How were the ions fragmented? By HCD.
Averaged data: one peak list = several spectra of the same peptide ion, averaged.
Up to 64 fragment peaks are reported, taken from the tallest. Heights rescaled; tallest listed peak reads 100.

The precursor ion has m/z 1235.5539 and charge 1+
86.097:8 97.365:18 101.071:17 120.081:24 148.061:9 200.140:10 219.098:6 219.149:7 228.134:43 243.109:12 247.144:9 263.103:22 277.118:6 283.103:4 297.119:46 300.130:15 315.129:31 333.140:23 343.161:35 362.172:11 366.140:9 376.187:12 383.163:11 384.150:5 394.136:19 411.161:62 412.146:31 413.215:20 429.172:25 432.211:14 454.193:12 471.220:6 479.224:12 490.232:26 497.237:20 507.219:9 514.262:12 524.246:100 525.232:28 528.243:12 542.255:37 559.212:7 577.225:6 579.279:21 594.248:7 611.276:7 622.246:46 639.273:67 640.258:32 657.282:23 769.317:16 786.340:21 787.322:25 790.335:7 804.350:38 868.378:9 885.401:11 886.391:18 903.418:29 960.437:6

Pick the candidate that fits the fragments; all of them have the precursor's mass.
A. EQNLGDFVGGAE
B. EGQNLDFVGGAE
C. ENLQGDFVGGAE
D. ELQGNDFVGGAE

Answer: B
Matched fragment ions of the b and y series: 10 for A, 12 for B, 10 for C and 10 for D.

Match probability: 99%
Fragment annotation: 148.061 y(1) | 219.098 y(2) | 333.140 y(4) | 432.211 y(5) | 579.279 y(6) | 315.129 b(3) | 429.172 b(4) | 542.255 b(5) | 657.282 b(6) | 804.350 b(7) | 903.418 b(8) | 960.437 b(9) | 639.273 b(6)-H2O | 640.258 b(6)-NH3 | 786.340 b(7)-H2O | 787.322 b(7)-NH3 | 885.401 b(8)-H2O | 886.391 b(8)-NH3 | 514.262 a(5) | 300.130 internal GQN | 343.161 internal NLD | 362.172 internal DFV | 376.187 internal LDF | 413.215 internal GQNL | 471.220 internal QNLD | 490.232 internal NLDF | 86.097 Imm-L/I | 101.071 Imm-Q | 120.081 Imm-F